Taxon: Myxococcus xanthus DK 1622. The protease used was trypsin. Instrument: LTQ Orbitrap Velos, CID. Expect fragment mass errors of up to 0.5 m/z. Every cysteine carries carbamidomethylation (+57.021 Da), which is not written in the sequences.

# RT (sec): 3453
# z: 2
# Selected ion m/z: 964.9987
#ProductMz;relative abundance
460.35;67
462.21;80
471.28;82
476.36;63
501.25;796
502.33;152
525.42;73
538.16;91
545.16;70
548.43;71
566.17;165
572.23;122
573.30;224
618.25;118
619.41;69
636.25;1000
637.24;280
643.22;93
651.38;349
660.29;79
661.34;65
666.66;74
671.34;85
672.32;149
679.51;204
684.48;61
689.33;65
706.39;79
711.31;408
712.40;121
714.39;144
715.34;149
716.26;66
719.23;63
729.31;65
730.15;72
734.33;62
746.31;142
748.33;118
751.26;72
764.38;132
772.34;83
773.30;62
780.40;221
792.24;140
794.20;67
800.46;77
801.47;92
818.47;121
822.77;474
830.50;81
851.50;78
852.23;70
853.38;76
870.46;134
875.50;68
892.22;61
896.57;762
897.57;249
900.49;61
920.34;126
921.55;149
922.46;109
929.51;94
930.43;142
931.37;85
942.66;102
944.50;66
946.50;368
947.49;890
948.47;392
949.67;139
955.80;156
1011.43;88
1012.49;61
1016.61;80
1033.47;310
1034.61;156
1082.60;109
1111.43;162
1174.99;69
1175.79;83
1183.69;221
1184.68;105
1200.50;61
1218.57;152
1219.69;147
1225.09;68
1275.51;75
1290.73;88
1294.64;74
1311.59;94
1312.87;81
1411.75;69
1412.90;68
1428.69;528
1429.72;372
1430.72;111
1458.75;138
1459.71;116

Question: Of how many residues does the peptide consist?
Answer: Its length is 17 residues.

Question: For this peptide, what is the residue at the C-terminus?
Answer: It is lysine (K).

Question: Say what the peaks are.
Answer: {"471.28": "b4", "501.25": "y4", "502.33": "y4 13C", "618.25": "b5", "711.31": "y6", "712.40": "y6 13C", "729.31": "b6-NH3", "746.31": "b6", "822.77": "y15²⁺", "896.57": "y8", "897.57": "y8 13C", "900.49": "b8-H2O", "1011.43": "y9", "1012.49": "y9 13C", "1033.47": "b9", "1034.61": "b9 13C", "1082.60": "y10", "1183.69": "y11", "1184.68": "y11 13C", "1200.50": "b11-H2O", "1218.57": "b11", "1219.69": "b11 13C", "1294.64": "y12-NH3", "1311.59": "y12", "1411.75": "b13-NH3", "1412.90": "b13-NH3 13C", "1428.69": "b13", "1429.72": "b13 13C", "1458.75": "y13", "1459.71": "y13 13C"}

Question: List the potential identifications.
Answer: {"WVGQFQTADGKPIPQEK": 0.99}

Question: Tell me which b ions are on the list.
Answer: b4, b5, b6, b9, b11 and b13.

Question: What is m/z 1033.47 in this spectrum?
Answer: The peak at m/z 1033.47 comes from b9, that is, the first 9 residues (WVGQFQTAD), charge 1+.

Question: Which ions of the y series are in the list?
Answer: y4, y6, y8, y9, y10, y11, y12, y13 and y15.

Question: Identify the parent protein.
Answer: Uncharacterized protein (MXAN_7038, Q1CWS2), residues 134 to 150.